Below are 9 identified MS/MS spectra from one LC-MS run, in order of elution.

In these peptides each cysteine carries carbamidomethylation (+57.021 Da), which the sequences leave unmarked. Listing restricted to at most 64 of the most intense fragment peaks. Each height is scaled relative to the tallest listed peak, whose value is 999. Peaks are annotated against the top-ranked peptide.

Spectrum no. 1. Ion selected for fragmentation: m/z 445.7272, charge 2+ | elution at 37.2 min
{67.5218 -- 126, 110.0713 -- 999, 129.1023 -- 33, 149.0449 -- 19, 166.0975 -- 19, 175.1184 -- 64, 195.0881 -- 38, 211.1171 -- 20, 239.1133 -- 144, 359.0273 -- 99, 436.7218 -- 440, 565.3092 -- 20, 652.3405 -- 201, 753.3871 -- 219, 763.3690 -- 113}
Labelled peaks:
175.12: y1
565.31: y4
652.34: y5
753.39: y6
239.11: b2
211.12: a2
436.72: prec-H2O++
110.07: imm. H
Likeliest peptide: HTSYLNR
Probability correct: 0.99
PTMs: none

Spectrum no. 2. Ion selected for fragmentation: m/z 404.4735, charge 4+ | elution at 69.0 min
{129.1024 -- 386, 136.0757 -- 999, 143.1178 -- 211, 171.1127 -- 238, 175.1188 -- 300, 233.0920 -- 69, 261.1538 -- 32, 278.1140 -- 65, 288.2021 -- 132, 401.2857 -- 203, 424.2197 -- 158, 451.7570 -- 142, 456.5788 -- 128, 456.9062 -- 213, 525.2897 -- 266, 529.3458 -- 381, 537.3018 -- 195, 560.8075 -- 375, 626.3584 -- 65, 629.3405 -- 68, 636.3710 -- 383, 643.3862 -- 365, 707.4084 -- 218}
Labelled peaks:
175.12: y1
288.20: y2
401.29: y3
451.76: y7++
525.29: y8++
560.81: y9++
629.34: y10++
Likeliest peptide: TKQHAFTREDLLR
Probability correct: 0.99
PTMs: none

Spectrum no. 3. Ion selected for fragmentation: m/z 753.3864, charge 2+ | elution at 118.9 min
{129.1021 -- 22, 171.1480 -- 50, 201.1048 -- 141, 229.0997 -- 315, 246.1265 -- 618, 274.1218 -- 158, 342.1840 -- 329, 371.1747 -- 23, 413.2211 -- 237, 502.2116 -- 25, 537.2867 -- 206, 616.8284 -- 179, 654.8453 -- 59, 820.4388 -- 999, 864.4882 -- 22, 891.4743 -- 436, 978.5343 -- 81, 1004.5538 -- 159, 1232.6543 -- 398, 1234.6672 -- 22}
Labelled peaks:
537.29: y4
820.44: y7
891.47: y8
1004.55: y9
1232.65: y11
616.83: y11++
274.12: b2
371.17: b3
502.21: b4
246.13: a2
201.10: int. PM-CO
229.10: int. PM
342.18: int. LPM
413.22: int. PMLA
Likeliest peptide: CLPMLAPSVPHQR
Probability correct: 0.99
PTMs: only the fixed ones

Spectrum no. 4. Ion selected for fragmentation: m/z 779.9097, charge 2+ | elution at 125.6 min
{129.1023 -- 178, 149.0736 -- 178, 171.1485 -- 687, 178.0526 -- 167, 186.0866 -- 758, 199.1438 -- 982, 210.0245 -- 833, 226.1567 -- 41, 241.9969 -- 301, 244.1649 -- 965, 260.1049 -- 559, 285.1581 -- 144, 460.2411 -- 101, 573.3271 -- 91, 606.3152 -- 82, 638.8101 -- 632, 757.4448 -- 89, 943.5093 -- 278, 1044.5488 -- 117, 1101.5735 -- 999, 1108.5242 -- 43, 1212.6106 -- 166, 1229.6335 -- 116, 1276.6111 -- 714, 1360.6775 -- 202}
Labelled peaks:
244.16: y2
460.24: y4
573.33: y5
757.44: y7
943.51: y9
1044.55: y10
1101.57: y11
1229.63: y12
1360.68: y13
199.14: b2
129.10: y1-H2O
226.16: y2-H2O
1212.61: y12-NH3
606.32: y12-H2O++
171.15: a2
186.09: int. QG
260.10: int. MQ
Likeliest peptide: VVMQGTGEALLTDPK
Probability correct: 0.99
PTMs: none

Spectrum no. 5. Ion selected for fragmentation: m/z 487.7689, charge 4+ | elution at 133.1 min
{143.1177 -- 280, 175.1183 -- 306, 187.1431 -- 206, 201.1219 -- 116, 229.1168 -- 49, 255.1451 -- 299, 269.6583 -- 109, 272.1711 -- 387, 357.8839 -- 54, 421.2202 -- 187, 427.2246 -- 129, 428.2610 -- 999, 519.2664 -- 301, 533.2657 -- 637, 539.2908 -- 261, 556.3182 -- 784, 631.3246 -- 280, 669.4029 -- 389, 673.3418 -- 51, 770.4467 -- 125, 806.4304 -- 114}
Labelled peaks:
175.12: y1
272.17: y2
428.26: y4
556.32: y5
669.40: y6
770.45: y7
533.27: b9++
427.22: b11+++
255.15: y2-NH3
539.29: y5-NH3
631.32: b11-H2O++
Likeliest peptide: FKDFPHGVHITLQGVPR
Probability correct: 0.90
PTMs: none

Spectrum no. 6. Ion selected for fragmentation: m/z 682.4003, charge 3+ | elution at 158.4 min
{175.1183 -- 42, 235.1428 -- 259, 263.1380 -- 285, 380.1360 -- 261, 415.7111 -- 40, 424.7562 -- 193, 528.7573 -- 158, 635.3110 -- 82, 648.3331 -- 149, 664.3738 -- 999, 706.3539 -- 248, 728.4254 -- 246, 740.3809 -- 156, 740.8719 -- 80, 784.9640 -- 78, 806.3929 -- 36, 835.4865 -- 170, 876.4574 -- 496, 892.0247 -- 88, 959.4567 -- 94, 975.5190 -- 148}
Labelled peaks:
175.12: y1
424.76: y7++
664.37: y12++
728.43: y13++
784.96: y14++
835.49: y15++
892.02: y16++
263.14: b2
235.14: a2
Likeliest peptide: VYLTLKPAPVDTGIVFRR
Probability correct: 0.90
PTMs: none
Probably co-isolated: FKRGPEDEPIGLALESMR (3+), giving y5 635.31, y6 706.35, y8 876.46, b8 959.46

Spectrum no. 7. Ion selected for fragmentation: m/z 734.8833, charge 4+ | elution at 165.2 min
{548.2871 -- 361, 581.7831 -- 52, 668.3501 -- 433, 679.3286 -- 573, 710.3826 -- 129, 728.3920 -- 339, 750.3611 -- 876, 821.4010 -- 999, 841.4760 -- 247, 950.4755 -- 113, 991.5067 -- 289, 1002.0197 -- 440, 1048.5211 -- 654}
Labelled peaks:
548.29: y4
679.33: y5
750.36: y6
821.40: y7
991.51: y9
950.48: y17++
1048.52: y19++
728.39: b7
841.48: b8
1002.02: b19++
668.35: b19+++
710.38: b7-H2O
Likeliest peptide: ALKAEQSLPVFIHSHDTAGLAAMCQLK
Probability correct: 0.90
PTMs: only the fixed ones

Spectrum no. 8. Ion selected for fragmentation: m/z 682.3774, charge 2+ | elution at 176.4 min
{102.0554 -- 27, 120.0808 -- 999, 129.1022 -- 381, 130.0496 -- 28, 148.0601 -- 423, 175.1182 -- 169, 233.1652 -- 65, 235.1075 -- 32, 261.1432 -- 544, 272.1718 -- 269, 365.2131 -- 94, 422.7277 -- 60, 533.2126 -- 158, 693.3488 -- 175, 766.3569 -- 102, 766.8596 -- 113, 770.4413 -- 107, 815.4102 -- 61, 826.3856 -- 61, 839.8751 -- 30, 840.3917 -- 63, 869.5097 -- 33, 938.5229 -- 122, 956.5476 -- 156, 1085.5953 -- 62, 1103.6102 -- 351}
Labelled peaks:
148.06: y1
261.14: y2
770.44: b8
869.51: b9
956.55: b10
1103.61: b11
130.05: y1-H2O
938.52: b10-H2O
1085.60: b11-H2O
235.11: int. SF
102.06: imm. E
120.08: imm. F
Likeliest peptide: VKSLEGGVVSFIE
Probability correct: 0.90
PTMs: none

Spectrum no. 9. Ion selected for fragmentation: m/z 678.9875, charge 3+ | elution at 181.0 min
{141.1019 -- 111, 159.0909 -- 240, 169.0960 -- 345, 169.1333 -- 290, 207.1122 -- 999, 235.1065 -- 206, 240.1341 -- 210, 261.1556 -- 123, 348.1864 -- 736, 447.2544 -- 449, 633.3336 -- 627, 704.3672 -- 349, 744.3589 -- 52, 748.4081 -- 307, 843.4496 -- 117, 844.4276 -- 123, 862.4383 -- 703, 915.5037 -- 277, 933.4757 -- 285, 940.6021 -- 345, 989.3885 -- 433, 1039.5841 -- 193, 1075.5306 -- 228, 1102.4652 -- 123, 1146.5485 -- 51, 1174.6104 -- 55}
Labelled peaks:
261.16: y3
348.19: y4
447.25: y5
633.33: y6
704.37: y7
862.44: y9
933.48: y10
235.11: b2
989.39: b8
1102.47: b9
844.43: y9-H2O
207.11: a2
159.09: imm. W
Likeliest peptide: AYNWAHMDIAGTAWVSGGK
Probability correct: 0.99
PTMs: none

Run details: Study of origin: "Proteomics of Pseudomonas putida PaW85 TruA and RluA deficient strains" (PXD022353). Organism of origin: Pseudomonas putida KT2440. Sample details: strain: PaW85 (KT2440 isogenic); material: whole cells; genotype: truA deletion; medium: M9 glucose + casamino acids; time: mid-log phase. Peptides were generated by digestion with trypsin. The experiment used LTQ Orbitrap XL as its mass spectrometer.